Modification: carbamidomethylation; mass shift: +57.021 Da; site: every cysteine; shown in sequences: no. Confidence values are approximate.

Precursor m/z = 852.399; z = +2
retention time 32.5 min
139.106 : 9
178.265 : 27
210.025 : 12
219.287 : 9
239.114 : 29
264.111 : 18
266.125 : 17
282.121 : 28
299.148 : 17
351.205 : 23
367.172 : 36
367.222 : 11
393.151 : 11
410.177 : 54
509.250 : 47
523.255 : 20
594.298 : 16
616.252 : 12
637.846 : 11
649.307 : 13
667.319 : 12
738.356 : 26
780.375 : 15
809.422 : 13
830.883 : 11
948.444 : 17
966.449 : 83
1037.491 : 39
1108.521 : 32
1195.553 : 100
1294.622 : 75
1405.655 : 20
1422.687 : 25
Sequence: [+43.0058]-THQVSAAPTSSAGDGFK
Confidence: high
Theoretical neutral mass: 1702.7911 Da; Share of listed intensity explained: 78%; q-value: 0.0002; Measured neutral mass: 1702.783 Da; Order taken from the database: P8-S11, G13-D14, G15-K17
Ion assignments:
m/z 1195.553: y(13)
m/z 966.449: y(10)
m/z 1294.622: y(14)
m/z 410.177: b(3)
m/z 509.250: b(4)
m/z 1037.491: y(11)
m/z 1108.521: y(12)
m/z 282.121: b(2)
m/z 738.356: b(7)
m/z 1422.687: y(15)
m/z 351.205: y(3)
m/z 523.255: y(5)
m/z 1405.655: y(15)-NH3
m/z 264.111: b(2)-H2O
m/z 266.125: internal-HQ
m/z 948.444: y(10)-H2O
m/z 594.298: y(6)
m/z 780.375: y(16)^2+
m/z 649.307: b(6)-H2O
m/z 667.319: b(6)
m/z 393.151: b(3)-NH3

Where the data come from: The sample was prepared from Mus musculus. Recorded for this sample: material: liver; time: adult; extract: 80S ribosome (monosome) proteins. Cleavage enzyme: trypsin. How were the spectra acquired? On Orbitrap Fusion Lumos, using HCD.